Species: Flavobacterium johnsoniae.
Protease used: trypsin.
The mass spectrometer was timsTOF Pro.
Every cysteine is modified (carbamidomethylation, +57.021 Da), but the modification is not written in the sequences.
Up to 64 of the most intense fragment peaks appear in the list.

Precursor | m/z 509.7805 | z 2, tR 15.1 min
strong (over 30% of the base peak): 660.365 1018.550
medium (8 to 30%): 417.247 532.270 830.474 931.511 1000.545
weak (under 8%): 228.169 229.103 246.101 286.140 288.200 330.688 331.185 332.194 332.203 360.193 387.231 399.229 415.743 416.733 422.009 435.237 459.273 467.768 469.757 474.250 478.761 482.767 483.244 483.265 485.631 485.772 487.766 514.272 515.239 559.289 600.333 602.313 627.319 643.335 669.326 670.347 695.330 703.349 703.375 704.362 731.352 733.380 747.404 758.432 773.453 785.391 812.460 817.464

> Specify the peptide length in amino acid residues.
9 residues long.

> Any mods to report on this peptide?
No, none.

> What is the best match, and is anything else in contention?
STGIKDELR
Estimated confidence: firm

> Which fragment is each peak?
  288.20 y(2)
  417.25 y(3)
  532.27 y(4)
  660.37 y(5)
  330.69 y(5)^2+
  773.45 y(6)
  387.23 y(6)^2+
  830.47 y(7)
  415.74 y(7)^2+
  931.51 y(8)
  602.31 b(6)
  731.35 b(7)
  399.23 y(3)-H2O
  515.24 y(4)-NH3
  643.34 y(5)-NH3
  812.46 y(7)-H2O
  1018.55 p